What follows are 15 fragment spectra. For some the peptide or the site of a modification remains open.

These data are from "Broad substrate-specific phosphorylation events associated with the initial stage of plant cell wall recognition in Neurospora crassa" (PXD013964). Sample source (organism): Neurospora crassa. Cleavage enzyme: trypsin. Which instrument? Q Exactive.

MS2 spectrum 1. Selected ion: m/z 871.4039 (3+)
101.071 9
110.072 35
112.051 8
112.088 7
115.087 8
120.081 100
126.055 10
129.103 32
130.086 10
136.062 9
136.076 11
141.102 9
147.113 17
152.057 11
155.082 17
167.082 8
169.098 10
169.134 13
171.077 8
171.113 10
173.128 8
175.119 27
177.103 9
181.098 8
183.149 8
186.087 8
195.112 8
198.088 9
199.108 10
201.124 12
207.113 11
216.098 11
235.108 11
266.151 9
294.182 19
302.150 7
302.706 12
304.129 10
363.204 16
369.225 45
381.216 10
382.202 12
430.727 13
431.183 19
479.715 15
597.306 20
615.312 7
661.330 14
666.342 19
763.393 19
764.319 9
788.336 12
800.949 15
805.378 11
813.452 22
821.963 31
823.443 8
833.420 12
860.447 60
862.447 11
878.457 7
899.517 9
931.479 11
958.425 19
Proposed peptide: unknown

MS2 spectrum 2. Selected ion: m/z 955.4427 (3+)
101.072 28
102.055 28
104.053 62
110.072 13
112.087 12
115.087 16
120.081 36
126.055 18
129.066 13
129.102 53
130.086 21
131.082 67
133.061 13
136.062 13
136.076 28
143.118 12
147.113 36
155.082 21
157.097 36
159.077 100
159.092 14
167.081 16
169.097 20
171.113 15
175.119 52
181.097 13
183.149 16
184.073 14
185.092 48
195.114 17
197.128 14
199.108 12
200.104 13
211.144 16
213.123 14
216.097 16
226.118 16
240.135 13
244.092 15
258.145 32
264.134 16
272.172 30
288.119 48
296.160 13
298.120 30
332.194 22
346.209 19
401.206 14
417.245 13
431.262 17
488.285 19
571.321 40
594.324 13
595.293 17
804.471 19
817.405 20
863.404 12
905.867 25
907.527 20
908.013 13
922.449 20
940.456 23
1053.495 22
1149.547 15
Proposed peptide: SPMPPTTTASAWSLDGGGRPTGS[+79.9663]PGAAQK picked at isotope +1, low, 40%; alternatively SPMPPTTTASAWSLDGGGRPT[+79.9663]GSPGAAQK picked at isotope +1, very low, 10%
Same sequence; the site is what is uncertain.
Matched peaks (top candidate): 101.072 = imm Q, 104.053 = imm M, 112.087 = imm R-NH3, 129.102 = y1-H2O, 130.086 = y1-NH3, 147.113 = y1, 157.097 = a2, 159.092 = imm W, 167.081 = b2-H2O, 185.092 = b2, 200.104 = GAA internal, 226.118 = PGA internal, 258.145 = y2-NH3, 296.160 = PPT internal, 298.120 = b3-H2O, 346.209 = y3, 401.206 = PTTT internal, 417.245 = y4, 571.321 = y6, 922.449 = prec-H3PO4+++, 1149.547 = y11

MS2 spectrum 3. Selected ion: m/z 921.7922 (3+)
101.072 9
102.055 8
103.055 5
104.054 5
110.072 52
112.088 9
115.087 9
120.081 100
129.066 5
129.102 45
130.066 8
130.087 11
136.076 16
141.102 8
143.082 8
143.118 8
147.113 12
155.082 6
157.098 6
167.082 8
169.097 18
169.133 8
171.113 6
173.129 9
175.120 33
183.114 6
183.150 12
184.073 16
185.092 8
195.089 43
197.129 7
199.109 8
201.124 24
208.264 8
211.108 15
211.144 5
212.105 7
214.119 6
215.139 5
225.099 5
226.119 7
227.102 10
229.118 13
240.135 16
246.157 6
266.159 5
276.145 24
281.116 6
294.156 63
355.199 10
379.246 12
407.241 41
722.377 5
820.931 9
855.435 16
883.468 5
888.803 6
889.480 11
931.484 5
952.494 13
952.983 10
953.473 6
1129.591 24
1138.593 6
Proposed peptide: HGVIPEKPPS[+79.9663]PTPMIQEAIEEARR picked at isotope +1, high, 85%
Matched peaks: 101.072 = imm Q, 102.055 = imm E, 104.054 = imm M, 110.072 = imm H, 112.088 = imm R-NH3, 175.120 = y1, 195.089 = b2, 266.159 = a3, 276.145 = b3-H2O, 294.156 = b3, 355.199 = PEK internal, 379.246 = a4, 407.241 = b4, 820.931 = y14++, 855.435 = y15-H3PO4++, 888.803 = prec-H3PO4+++, 952.494 = y17-H3PO4++, 1129.591 = y20-H3PO4++

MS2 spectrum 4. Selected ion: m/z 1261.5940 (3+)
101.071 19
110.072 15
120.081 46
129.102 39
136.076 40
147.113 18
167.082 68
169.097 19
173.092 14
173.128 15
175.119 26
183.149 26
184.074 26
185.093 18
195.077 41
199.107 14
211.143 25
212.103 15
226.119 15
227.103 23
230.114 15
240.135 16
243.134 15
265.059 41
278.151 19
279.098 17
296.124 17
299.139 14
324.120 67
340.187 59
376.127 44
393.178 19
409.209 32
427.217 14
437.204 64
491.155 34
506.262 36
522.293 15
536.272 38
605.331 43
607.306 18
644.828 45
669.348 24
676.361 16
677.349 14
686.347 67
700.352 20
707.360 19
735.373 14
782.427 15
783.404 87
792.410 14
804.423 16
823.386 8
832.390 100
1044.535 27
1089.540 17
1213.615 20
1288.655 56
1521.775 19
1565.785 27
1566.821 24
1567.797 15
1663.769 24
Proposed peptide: TAPS[+79.9663]PELVAQPLESIEIFDPPT[+79.9663]PEAQRPSTTSSK picked at isotope +2, low, 45%; alternatively TAPSPELVAQPLES[+79.9663]IEIFDPPT[+79.9663]PEAQRPSTTSSK picked at isotope +2, very low, 10%
Same sequence; the site is what is uncertain.
Matched peaks (top candidate): 101.071 = imm Q, 120.081 = imm F, 129.102 = y1-H2O, 147.113 = y1, 173.092 = b2, 340.187 = PEL internal, 376.127 = PPT[+79.9663] internal, 427.217 = PLES internal, 491.155 = PS[+79.9663]PE internal, 644.828 = y12++, 669.348 = PLESIE internal, 686.347 = y13-H3PO4++, 707.360 = y7, 783.404 = y15-H3PO4++, 823.386 = y15-H2O++, 832.390 = y15++, 1044.535 = y10-H2O, 1288.655 = y12, 1565.785 = y15-H3PO4, 1663.769 = y15

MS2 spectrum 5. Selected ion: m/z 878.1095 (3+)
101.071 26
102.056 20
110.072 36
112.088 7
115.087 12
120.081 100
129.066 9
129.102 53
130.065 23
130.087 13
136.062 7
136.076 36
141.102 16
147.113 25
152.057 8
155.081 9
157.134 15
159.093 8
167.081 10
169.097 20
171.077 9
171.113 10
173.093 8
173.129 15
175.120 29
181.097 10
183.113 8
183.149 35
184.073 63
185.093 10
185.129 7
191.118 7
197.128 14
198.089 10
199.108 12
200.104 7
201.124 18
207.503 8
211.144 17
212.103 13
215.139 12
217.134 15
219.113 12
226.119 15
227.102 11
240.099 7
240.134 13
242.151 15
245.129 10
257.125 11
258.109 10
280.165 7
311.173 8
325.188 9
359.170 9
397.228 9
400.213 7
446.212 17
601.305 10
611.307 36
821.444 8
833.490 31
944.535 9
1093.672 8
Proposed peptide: GWRQT[+79.9663]PILQSTSSFQPFNSLKK picked at isotope +2, low, 55%
Matched peaks: 101.071 = imm Q, 112.088 = imm R-NH3, 120.081 = imm F, 129.102 = y1-H2O, 130.087 = y1-NH3, 147.113 = y1, 159.093 = imm W, 359.170 = PFN internal, 400.213 = b3, 611.307 = b5-H3PO4, 821.444 = b7-H3PO4, 833.490 = y7, 944.535 = y8-NH3

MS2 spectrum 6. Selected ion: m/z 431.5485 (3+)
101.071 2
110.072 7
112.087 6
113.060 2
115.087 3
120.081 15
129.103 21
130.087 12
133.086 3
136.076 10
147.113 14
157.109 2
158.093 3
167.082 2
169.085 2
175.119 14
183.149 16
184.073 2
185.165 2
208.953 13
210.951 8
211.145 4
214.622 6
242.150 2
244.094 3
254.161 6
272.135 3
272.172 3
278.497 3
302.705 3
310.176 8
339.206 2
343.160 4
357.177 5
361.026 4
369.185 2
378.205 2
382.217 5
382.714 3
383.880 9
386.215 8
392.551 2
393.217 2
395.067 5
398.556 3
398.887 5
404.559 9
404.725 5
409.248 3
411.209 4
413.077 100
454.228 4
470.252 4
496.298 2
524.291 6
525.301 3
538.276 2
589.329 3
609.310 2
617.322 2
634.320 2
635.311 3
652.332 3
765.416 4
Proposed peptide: RDRLPTS[+79.9663]PNR picked at isotope +1, low, 50%; alternatively RDRLPT[+79.9663]SPNR picked at isotope +1, very low, 5%
Same sequence; the site is what is uncertain.
Matched peaks (top candidate): 112.087 = imm R-NH3, 157.109 = y1-H2O, 158.093 = y1-NH3, 175.119 = y1, 214.622 = b3++, 272.135 = b2, 369.185 = y3-NH3, 386.215 = y3, 398.556 = prec-H3PO4+++, 398.887 = prec-H3PO4+++ iso1, 404.725 = b7-H3PO4++, 411.209 = b3-NH3, 524.291 = b4-NH3

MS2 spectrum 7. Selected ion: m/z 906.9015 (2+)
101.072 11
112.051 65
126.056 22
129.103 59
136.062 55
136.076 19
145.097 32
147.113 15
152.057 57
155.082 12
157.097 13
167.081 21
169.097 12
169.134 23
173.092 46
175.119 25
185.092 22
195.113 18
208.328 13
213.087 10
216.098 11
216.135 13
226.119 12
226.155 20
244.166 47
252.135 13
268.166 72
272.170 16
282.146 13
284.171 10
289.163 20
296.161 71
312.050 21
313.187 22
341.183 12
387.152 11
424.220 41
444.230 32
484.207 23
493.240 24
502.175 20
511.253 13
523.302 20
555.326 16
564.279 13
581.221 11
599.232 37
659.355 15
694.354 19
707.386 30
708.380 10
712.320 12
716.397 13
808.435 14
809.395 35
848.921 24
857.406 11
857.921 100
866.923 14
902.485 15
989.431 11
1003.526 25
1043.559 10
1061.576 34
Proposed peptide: PPSSDDITSGVSKMS[+79.9663]PK, very high, 98%
Matched peaks: 129.103 = y1-H2O, 147.113 = y1, 195.113 = b2, 226.155 = y2-H2O, 244.166 = y2, 282.146 = b3, 313.187 = y3-H3PO4, 387.152 = PSSD internal, 444.230 = y4-H3PO4, 484.207 = b5, 581.221 = b6-H2O, 599.232 = b6, 659.355 = y6-H3PO4, 712.320 = b7, 809.395 = y16-H3PO4++, 857.921 = prec-H3PO4++, 902.485 = y9-H3PO4, 1003.526 = y10-H3PO4

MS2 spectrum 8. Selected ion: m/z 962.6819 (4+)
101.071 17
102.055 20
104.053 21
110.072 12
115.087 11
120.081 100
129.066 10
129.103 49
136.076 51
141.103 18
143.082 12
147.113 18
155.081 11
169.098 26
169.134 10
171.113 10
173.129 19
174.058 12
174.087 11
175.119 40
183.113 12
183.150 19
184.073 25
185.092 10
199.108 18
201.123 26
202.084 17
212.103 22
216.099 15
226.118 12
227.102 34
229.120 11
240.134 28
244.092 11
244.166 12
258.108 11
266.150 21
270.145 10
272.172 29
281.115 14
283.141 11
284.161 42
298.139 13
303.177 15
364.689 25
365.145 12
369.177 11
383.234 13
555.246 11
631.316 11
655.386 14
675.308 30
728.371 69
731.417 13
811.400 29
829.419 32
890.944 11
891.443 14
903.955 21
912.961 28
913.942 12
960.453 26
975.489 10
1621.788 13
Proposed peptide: IST[+79.9663]VPEDNEDEYDNESIRFGGPEVLMTPAQEQR picked at isotope +2, very low, 35%; alternatively ISTVPEDNEDEY[+79.9663]DNESIRFGGPEVLMTPAQEQR picked at isotope +2, very low, 20%; alternatively ISTVPEDNEDEYDNES[+79.9663]IRFGGPEVLMTPAQEQR picked at isotope +2, very low, 20%; alternatively IS[+79.9663]TVPEDNEDEYDNESIRFGGPEVLMTPAQEQR picked at isotope +2, very low, 10%
Same sequence; the site is what is uncertain.
Matched peaks (top candidate): 101.071 = imm Q, 102.055 = imm E, 104.053 = imm M, 120.081 = imm F, 136.076 = imm Y, 141.103 = PA-CO internal, 155.081 = GP internal, 169.098 = PA internal, 171.113 = TP-CO internal, 173.129 = a2, 175.119 = y1, 183.113 = b2-H2O, 199.108 = TP internal, 201.123 = b2, 212.103 = GGP internal, 216.099 = NE-CO internal, 227.102 = PE internal, 229.120 = EV internal, 244.092 = NE internal, 258.108 = QE internal, 270.145 = TPA internal, 284.161 = b3-H3PO4, 303.177 = y2, 364.689 = y6++, 383.234 = b4-H3PO4, 631.316 = y5, 728.371 = y6, 811.400 = y7-H2O, 829.419 = y7, 960.453 = y8

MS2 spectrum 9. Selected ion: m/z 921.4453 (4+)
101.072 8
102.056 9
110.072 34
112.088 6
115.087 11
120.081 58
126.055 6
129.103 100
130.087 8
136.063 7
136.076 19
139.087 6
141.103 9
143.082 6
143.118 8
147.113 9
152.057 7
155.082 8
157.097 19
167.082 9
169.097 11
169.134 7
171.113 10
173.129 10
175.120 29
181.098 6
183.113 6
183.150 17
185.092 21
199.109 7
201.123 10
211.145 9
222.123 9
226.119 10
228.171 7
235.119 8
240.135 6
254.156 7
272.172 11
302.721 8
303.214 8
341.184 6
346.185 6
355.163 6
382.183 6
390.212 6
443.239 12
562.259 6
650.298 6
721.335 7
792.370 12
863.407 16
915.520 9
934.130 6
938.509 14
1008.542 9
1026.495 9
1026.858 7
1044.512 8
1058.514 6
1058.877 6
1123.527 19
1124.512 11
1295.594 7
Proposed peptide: VKPS[+79.9663]PSSTPGPMSQRVSLDLNKGNPYAAAMESQR picked at isotope +2, very low, 15%; alternatively VKPSPSSTPGPMSQRVS[+79.9663]LDLNKGNPYAAAMESQR picked at isotope +2, very low, 10%; alternatively VKPSPSSTPGPMS[+79.9663]QRVSLDLNKGNPYAAAMESQR picked at isotope +2, very low, 10%; alternatively VKPSPSST[+79.9663]PGPMSQRVSLDLNKGNPYAAAMESQR picked at isotope +2, very low, 10%
Same sequence; the site is what is uncertain.
Matched peaks (top candidate): 101.072 = imm Q, 102.056 = imm E, 112.088 = imm R-NH3, 136.076 = imm Y, 175.120 = y1, 211.145 = b2-NH3, 228.171 = b2, 390.212 = y3, 562.259 = y10++, 650.298 = y5, 721.335 = y6, 792.370 = y7, 863.407 = y8, 1123.527 = y10

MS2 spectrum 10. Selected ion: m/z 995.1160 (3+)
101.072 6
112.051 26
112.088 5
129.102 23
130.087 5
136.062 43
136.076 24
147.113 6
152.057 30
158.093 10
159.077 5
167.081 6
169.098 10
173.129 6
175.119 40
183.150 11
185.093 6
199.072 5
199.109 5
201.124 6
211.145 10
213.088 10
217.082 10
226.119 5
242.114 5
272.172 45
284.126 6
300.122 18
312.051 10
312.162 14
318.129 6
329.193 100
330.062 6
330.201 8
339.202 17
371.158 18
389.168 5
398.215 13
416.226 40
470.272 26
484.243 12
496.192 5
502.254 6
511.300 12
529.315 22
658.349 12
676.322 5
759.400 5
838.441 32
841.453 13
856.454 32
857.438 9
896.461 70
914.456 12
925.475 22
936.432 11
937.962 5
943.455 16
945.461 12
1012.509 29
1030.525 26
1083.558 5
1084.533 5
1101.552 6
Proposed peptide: LSETASSPIQNGTSEANNASS[+79.9663]PTELSPGR picked at isotope +1, low, 50%; alternatively LSETASS[+79.9663]PIQNGTSEANNASSPTELSPGR picked at isotope +1, very low, 15%; alternatively LSETASSPIQNGTS[+79.9663]EANNASSPTELSPGR picked at isotope +1, very low, 10%; alternatively LSETASSPIQNGT[+79.9663]SEANNASSPTELSPGR picked at isotope +1, very low, 5%
Same sequence; the site is what is uncertain.
Matched peaks (top candidate): 101.072 = imm Q, 112.088 = imm R-NH3, 158.093 = y1-NH3, 159.077 = AS internal, 167.081 = SP-H2O internal, 173.129 = a2, 175.119 = y1, 183.150 = PI-CO internal, 185.093 = SP internal, 199.072 = SE-H2O internal, 199.109 = PT internal, 201.124 = b2, 211.145 = PI internal, 217.082 = SE internal, 242.114 = SPG internal, 300.122 = SET-H2O internal, 312.162 = y3-NH3, 318.129 = SET internal, 329.193 = y3, 339.202 = PIQ internal, 389.168 = SETA internal, 398.215 = y4-H2O, 416.226 = y4, 484.243 = b5-H2O, 502.254 = b5, 511.300 = y5-H2O, 529.315 = y5, 658.349 = y6, 676.322 = b7, 759.400 = y7, 838.441 = y8-H2O, 856.454 = y8, 925.475 = y9-H3PO4, 1012.509 = y10-H3PO4, 1083.558 = y11-H3PO4

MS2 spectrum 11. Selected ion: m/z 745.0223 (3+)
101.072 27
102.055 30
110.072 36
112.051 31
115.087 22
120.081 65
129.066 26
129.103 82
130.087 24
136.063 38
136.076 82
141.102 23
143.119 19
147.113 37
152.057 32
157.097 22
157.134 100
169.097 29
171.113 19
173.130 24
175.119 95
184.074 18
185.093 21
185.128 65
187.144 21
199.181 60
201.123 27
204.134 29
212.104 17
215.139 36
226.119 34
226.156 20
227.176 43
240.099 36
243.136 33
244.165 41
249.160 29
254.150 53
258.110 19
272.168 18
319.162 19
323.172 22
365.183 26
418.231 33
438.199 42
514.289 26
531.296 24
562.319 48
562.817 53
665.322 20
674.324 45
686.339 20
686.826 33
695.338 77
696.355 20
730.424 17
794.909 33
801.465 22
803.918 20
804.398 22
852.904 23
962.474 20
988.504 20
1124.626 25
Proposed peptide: no reliable match

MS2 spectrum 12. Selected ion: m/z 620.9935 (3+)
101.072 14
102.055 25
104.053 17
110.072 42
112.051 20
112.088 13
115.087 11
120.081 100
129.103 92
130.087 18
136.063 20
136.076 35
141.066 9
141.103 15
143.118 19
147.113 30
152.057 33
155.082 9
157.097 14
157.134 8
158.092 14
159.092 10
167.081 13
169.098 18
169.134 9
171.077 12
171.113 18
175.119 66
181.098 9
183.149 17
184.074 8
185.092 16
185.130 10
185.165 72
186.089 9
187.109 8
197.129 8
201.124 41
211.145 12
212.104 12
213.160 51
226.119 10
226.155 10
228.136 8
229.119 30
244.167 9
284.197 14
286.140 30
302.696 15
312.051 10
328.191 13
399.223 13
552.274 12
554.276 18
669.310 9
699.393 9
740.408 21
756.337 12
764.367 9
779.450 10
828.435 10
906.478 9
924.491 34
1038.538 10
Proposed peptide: VLAVDLLNPSPAS[+79.9663]EARK picked at isotope +1, low, 45%; alternatively VLAVDLLNPS[+79.9663]PASEARK picked at isotope +1, very low, 35%
Same sequence; the site is what is uncertain.
Matched peaks (top candidate): 102.055 = imm E, 112.088 = imm R-NH3, 129.103 = y1-H2O, 130.087 = y1-NH3, 147.113 = y1, 185.165 = a2, 213.160 = b2, 284.197 = b3, 740.408 = y7-H3PO4, 924.491 = y9-H3PO4, 1038.538 = y10-H3PO4

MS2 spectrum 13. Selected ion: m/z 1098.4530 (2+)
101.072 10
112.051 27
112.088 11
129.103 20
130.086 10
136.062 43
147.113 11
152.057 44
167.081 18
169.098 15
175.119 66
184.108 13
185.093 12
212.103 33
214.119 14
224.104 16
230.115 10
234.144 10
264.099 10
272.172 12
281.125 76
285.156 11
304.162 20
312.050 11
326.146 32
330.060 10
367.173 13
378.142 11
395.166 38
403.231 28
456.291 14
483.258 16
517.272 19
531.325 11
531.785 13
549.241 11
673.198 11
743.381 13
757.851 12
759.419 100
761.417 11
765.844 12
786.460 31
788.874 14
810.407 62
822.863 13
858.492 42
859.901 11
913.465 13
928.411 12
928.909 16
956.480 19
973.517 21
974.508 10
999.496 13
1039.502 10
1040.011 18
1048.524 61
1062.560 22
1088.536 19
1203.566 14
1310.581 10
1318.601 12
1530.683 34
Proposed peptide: ATS[+79.9663]PNNPDDDDDVPMKVER picked at isotope +1, moderate, 80%; alternatively AT[+79.9663]SPNNPDDDDDVPMKVER picked at isotope +1, very low, 15%
Same sequence; the site is what is uncertain.
Matched peaks (top candidate): 112.088 = imm R-NH3, 175.119 = y1, 304.162 = y2, 326.146 = PNN internal, 403.231 = y3, 531.325 = y4, 673.198 = PDDDDD internal, 759.419 = y6, 765.844 = y13++, 822.863 = y14++, 858.492 = y7, 928.411 = y16++, 928.909 = y16++ iso1, 956.480 = y8-NH3, 973.517 = y8, 1088.536 = y9, 1203.566 = y10, 1318.601 = y11, 1530.683 = y13

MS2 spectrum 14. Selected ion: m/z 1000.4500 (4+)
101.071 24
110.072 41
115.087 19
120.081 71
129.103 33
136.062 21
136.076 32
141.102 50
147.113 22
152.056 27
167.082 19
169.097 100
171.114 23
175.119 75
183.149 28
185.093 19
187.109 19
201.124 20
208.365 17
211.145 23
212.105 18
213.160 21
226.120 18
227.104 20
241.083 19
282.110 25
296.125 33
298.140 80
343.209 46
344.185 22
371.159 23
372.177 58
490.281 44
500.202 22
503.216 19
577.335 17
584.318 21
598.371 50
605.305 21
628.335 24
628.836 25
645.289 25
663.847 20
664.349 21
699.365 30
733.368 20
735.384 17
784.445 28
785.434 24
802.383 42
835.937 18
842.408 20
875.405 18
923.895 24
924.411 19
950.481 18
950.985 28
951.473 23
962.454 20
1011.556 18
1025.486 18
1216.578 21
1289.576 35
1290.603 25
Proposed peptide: S[+79.9663]PEFSTNGTDQAEQEVHLGSSALLEPDDTQQDFPAR picked at isotope +2, low, 50%; alternatively SPEFS[+79.9663]TNGTDQAEQEVHLGSSALLEPDDTQQDFPAR picked at isotope +2, very low, 10%; alternatively SPEFST[+79.9663]NGTDQAEQEVHLGSSALLEPDDTQQDFPAR picked at isotope +2, very low, 5%; alternatively SPEFSTNGT[+79.9663]DQAEQEVHLGSSALLEPDDTQQDFPAR picked at isotope +2, very low, 5%
Same sequence; the site is what is uncertain.
Matched peaks (top candidate): 101.071 = imm Q, 110.072 = imm H, 120.081 = imm F, 167.082 = b2-H3PO4, 175.119 = y1, 296.125 = b3-H3PO4, 343.209 = y3, 490.281 = y4, 605.305 = y5, 645.289 = y11++, 733.368 = y6, 962.454 = y8, 1289.576 = y11

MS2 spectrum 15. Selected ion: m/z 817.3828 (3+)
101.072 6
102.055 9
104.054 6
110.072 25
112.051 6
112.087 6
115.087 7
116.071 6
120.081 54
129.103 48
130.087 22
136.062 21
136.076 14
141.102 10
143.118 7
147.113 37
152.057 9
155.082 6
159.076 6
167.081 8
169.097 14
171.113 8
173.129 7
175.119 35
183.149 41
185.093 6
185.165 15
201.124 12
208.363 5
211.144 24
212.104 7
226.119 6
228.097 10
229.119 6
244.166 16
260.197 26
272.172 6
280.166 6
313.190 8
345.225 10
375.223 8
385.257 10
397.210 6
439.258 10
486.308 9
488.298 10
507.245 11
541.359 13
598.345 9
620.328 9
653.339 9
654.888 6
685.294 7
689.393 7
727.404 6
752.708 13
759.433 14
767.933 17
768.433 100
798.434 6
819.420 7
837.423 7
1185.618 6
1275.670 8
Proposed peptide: PLADT[+79.9663]ASNGGSTLSLDHLITGSDK, very low, 30%; alternatively PLADTAS[+79.9663]NGGSTLSLDHLITGSDK, very low, 20%; alternatively PLADTASNGGS[+79.9663]TLSLDHLITGSDK, very low, 15%; alternatively PLADTASNGGST[+79.9663]LSLDHLITGSDK, very low, 15%
Same sequence; the site is what is uncertain.
Matched peaks (top candidate): 110.072 = imm H, 129.103 = y1-H2O, 130.087 = y1-NH3, 147.113 = y1, 183.149 = a2, 211.144 = b2, 397.210 = b4, 507.245 = y5, 620.328 = y6, 1185.618 = y11